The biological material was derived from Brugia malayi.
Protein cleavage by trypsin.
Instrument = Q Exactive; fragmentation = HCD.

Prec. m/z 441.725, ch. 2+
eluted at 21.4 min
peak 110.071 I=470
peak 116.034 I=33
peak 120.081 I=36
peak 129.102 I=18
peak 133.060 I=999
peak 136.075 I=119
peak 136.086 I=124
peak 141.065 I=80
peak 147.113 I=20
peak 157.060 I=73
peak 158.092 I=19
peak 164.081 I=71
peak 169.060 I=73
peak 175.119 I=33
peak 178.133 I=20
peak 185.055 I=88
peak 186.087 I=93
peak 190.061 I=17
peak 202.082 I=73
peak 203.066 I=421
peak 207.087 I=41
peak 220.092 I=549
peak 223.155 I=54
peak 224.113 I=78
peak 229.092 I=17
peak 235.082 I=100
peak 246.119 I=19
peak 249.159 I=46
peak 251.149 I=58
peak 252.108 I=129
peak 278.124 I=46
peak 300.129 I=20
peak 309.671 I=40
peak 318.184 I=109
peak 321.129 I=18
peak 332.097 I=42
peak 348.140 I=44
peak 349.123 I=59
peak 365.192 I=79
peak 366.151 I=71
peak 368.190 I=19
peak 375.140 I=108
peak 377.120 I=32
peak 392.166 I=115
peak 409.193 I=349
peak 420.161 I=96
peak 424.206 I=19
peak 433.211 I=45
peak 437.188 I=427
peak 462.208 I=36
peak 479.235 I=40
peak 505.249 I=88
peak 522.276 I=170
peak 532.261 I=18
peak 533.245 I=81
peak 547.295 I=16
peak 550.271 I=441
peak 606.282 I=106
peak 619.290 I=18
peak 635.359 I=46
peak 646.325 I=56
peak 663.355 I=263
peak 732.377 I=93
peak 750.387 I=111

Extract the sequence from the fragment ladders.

The precursor at m/z 441.725 with charge 2+ has a neutral mass of 881.435 Da.

b ions in order from the N-terminus, measured from a proton (1.007):
b2 186.087: +185.080 = a gap that could be A + N, or G + Q
b3 300.129: +114.042 = N
b4 437.188: +137.059 = H
b5 550.271: +113.083 = L/I
b6 663.355: +113.084 = L/I
b7 750.387: +87.032 = S
What remains between the final b ion and the whole peptide (MH+, less water)? 114.05 = N

Sequence with mass gaps: (185.080 Da)NHLLSN. Mass does not tell L from I, so L stands for either.

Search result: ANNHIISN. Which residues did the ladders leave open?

The gap of 185.080 is AN, calculated 185.080.
Peptide mass: 881.436 Da (calculated).

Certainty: 99%
Peak labels:
110.071,imm(H)
116.034,y1-NH3
133.060,y1
158.092,a2
169.060,b2-NH3
186.087,b2
202.082,y2-H2O
203.066,y2-NH3
220.092,y2
223.155,internal HI-CO
224.113,internal NH-CO
229.092,internal NN
251.149,internal HI
252.108,internal NH
300.129,b3
365.192,internal NHI
366.151,internal NNH
409.193,a4
420.161,b4-NH3
433.211,p-NH3++
437.188,b4
479.235,internal NNHI
522.276,a5
532.261,b5-H2O
533.245,b5-NH3
550.271,b5
635.359,a6
646.325,b6-NH3
663.355,b6
732.377,b7-H2O
750.387,b7